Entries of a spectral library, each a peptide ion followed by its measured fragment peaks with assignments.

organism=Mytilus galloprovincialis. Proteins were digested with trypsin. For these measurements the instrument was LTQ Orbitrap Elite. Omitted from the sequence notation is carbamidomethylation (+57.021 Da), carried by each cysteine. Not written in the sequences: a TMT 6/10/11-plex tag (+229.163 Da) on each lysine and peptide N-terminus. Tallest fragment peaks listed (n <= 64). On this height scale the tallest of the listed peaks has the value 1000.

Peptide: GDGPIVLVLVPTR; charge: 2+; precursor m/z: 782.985
110.071 ... 33
120.081 ... 38
136.075 ... 28
158.092 ... 24 [y(1)-NH3]
175.119 ... 89 [y(1)]
188.159 ... 26
199.108 ... 21 [internal PT]
213.160 ... 32 [internal IV]
230.170 ... 167 [intact tag]
248.180 ... 16
253.241 ... 231
255.248 ... 21
257.255 ... 336
259.140 ... 46 [y(2)-NH3]
259.261 ... 17
261.268 ... 436
287.191 ... 19 [b(1)]
330.233 ... 32
356.193 ... 122 [y(3)-NH3]
367.232 ... 20 [internal GPIV]
373.219 ... 95 [y(3)]
376.275 ... 21
402.218 ... 154 [b(2)]
455.260 ... 21 [y(4)-NH3]
459.240 ... 54 [b(3)]
472.286 ... 35 [y(4)]
480.317 ... 26
566.045 ... 18
579.386 ... 25
585.371 ... 48 [y(5)]
641.381 ... 89 [a(5)]
669.377 ... 250 [b(5)]
684.438 ... 45 [y(6)]
727.404 ... 16
740.449 ... 55 [a(6)]
758.191 ... 16
768.445 ... 371 [b(6)]
797.522 ... 89 [y(7)]
806.399 ... 18
823.471 ... 18
835.953 ... 16
880.524 ... 19
881.529 ... 312 [b(7)]
896.592 ... 79 [y(8)]
907.564 ... 20
980.595 ... 215 [b(8)]
1010.683 ... 18
1093.679 ... 139 [b(9)]
1106.730 ... 123 [y(10)]
1163.750 ... 584 [y(11)]
1192.739 ... 46 [b(10)]
1278.764 ... 31
1291.986 ... 18
1335.800 ... 119
1338.526 ... 16
1389.806 ... 57
1392.813 ... 20
1406.837 ... 183
1407.836 ... 1000
1409.845 ... 123
1411.838 ... 43
1490.472 ... 19
1510.834 ... 17
1564.959 ... 80 [precursor]
Confidence: 99%